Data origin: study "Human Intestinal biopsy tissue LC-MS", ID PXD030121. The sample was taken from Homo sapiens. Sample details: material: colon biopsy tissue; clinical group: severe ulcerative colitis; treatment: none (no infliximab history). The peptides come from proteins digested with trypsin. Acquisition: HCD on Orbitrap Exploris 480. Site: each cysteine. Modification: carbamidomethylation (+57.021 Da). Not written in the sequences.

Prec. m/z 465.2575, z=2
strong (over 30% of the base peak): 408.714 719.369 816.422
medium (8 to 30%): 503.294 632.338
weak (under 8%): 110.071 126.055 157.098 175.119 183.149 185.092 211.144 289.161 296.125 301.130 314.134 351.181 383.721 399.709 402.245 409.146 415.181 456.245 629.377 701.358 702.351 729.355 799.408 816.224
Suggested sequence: IPSETLNR 99%
Modifications: none
Theoretical neutral mass: 928.4978 Da
Error: +2.9 ppm
Share of listed intensity explained: 93%
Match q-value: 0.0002
Protein match: Transforming growth factor-beta-induced protein ig-h3 (TGFBI, Q15582)
Organism: Homo sapiens
Observed mass: 928.500 Da
Order not fixed by the main ion series: none
Peak assignments: int. PS-CO = 157.098, y1 = 175.119, a2 = 183.149, int. PS = 185.092, b2 = 211.144, y2 = 289.161, int. PSE-H2O = 296.125, int. PSE = 314.134, y6-H2O²⁺ = 351.181, y7-H2O²⁺ = 399.709, y3 = 402.245, y7²⁺ = 408.714, int. PSET = 415.181, y4 = 503.294, y5 = 632.338, y6-H2O = 701.358, y6 = 719.369, y7 = 816.422